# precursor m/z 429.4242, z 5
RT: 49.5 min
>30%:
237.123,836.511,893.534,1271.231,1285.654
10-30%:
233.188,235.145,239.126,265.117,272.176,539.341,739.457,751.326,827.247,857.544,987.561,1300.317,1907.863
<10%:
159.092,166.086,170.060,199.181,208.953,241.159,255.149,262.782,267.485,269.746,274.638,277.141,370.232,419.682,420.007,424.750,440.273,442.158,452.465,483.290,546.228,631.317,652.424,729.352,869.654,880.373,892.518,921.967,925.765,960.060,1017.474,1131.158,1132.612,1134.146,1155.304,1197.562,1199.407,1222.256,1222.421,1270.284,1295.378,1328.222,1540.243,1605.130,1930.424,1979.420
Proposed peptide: WISKQEYDEAGPSIVHRK [fairly high]
PTMs: none | Monoisotopic mass: 2142.0858 Da | Bond coverage: 6 of 17 | Measured neutral mass: 2142.085 Da | Residues whose order the peaks leave open: W1-A10, H16-K18
Annotated peaks: 159.092 -> W immonium; 272.176 -> a2; 370.232 -> y6 2+; 440.273 -> y3; 539.341 -> y4; 652.424 -> y5; 739.457 -> y6; 836.511 -> y7; 893.534 -> y8

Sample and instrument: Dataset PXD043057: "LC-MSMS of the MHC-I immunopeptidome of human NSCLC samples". Source organism: Homo sapiens. Recorded for this sample: material: lung tumor tissue; clinical group: non-small cell lung carcinoma; extract: MHC class I immunoprecipitation (W6/32), eluted peptides. These are peptides measured without any protease digest. Note that the instrument was orbitrap.